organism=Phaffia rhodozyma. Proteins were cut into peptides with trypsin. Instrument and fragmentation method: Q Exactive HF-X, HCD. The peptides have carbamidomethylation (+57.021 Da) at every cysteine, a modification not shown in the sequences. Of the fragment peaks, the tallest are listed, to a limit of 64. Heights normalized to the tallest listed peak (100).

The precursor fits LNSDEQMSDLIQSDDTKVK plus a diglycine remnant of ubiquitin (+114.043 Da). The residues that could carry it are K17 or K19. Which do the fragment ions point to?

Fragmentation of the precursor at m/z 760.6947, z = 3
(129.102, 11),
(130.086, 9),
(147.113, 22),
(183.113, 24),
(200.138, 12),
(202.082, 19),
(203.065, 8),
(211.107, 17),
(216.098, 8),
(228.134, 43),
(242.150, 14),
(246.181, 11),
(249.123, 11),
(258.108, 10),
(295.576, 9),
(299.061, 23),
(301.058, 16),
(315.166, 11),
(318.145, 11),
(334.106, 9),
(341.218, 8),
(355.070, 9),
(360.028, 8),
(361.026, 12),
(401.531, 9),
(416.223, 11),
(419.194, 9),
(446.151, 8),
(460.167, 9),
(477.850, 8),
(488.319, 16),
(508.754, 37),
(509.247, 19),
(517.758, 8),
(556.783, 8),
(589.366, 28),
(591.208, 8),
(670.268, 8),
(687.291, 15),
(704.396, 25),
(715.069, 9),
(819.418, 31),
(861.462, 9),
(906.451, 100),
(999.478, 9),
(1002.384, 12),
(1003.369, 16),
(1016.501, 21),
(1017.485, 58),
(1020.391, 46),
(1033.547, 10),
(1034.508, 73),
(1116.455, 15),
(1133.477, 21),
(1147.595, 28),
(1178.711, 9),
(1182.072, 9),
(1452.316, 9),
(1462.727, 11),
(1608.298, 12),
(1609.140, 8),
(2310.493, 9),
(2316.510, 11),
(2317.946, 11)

The modification lies on K17, hence LNSDEQMSDLIQSDDTK[GG]VK. Ion evidence (y1 at 147.113 and y2 at 246.181) fits K17, not K19.

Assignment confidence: 99%
Assigned peaks: [(129.102, "y1-H2O"), (130.086, "y1-NH3"), (147.113, "y1"), (200.138, "a2"), (202.082, "NS internal"), (203.065, "SD internal"), (211.107, "b2-NH3"), (216.098, "QS internal"), (228.134, "b2"), (242.150, "IQ internal"), (246.181, "y2"), (258.108, "EQ internal"), (315.166, "b3"), (334.106, "MSD internal"), (446.151, "NSDE internal"), (460.167, "SDEQ internal"), (488.319, "y3"), (508.754, "y8-H2O²⁺"), (509.247, "y8-NH3²⁺"), (517.758, "y8²⁺"), (589.366, "y4"), (670.268, "b6-NH3"), (687.291, "b6"), (704.396, "y5"), (819.418, "y6"), (906.451, "y7"), (1002.384, "b9-H2O"), (1003.369, "b9-NH3"), (1016.501, "y8-H2O"), (1017.485, "y8-NH3"), (1020.391, "b9"), (1034.508, "y8"), (1116.455, "b10-NH3"), (1133.477, "b10"), (1147.595, "y9"), (1462.727, "y12")]